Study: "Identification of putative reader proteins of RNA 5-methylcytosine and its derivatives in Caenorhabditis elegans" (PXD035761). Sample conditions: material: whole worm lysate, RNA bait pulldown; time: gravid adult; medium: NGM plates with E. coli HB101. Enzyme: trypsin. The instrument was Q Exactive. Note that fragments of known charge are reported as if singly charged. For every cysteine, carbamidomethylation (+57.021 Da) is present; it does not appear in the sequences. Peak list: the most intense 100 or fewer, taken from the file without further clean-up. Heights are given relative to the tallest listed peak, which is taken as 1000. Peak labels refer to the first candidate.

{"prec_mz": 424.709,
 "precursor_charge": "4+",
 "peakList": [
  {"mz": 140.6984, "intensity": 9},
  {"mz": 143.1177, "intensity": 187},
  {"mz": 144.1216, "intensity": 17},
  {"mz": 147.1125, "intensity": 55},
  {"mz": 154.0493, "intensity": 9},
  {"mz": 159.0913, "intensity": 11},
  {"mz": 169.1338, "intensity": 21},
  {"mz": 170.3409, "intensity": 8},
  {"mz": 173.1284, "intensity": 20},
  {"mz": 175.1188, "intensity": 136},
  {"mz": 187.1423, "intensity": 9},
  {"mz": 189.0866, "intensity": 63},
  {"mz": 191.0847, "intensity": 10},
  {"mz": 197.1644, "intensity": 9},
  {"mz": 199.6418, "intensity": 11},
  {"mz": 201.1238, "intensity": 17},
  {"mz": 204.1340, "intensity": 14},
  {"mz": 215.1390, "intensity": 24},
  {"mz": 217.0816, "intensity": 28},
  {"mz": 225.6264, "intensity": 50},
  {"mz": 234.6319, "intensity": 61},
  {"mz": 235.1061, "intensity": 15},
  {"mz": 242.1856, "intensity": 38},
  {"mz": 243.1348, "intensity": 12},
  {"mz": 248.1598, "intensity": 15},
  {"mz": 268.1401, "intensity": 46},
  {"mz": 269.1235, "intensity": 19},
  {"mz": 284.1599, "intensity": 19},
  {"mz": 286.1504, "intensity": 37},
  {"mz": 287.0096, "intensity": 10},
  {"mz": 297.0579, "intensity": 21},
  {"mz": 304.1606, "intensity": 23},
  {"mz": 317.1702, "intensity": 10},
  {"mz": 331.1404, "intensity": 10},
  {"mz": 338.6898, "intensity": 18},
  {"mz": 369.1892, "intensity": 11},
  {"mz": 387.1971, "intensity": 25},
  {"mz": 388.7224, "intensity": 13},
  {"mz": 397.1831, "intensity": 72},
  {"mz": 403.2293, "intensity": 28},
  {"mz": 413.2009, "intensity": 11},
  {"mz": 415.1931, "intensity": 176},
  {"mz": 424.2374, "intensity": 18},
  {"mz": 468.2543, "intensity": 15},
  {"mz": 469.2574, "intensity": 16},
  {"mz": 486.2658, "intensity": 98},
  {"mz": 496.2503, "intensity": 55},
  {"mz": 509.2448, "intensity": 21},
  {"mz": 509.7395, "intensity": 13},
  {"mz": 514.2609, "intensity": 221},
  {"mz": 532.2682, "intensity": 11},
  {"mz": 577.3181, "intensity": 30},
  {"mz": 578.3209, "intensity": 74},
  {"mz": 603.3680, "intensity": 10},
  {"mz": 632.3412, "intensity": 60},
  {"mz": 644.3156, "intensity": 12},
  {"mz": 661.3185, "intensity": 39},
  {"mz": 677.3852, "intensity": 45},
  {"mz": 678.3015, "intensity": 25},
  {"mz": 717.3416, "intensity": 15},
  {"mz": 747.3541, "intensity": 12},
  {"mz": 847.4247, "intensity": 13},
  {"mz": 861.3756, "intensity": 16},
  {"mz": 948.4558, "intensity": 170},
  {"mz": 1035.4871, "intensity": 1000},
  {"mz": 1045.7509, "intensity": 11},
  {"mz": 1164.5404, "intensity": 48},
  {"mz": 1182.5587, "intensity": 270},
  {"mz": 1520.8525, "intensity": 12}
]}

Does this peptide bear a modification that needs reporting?
Nope.

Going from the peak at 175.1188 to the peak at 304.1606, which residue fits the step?
The spacing comes out at 129.0418. That corresponds to glutamate (E), residue mass 129.0426.

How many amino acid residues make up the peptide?
It has 13 residues.

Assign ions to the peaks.
- y1 +R, 175.12
- y2 +E, 304.16
- y3 +V, 403.23
- y4 +E, 532.27
- y7 +MRE, 948.46
- y9 +FS, 1182.56
- b2 +ER, 286.15
- b3 +E, 415.19
- b4 +V, 514.26
- b9, 1164.54
- b2-H2O, 268.14
- b2-NH3, 269.12
- b3-H2O, 397.18
- b4-H2O, 496.25
- b8-H2O++, 509.24
- b8-NH3++, 509.74
- a3, 387.20
- a4, 486.27
- FS internal, 235.11

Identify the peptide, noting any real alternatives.
EREVFSMREEVER
Certainty: almost certain

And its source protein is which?
Moesin/ezrin/radixin homolog 1 (erm-1, G5EGU8), residues 422 to 434.

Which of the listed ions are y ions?
y1, y2, y3, y4, y7 and y9.

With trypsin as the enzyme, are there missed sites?
2 found, after R2 and R8.

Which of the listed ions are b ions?
b2, b3, b4 and b9.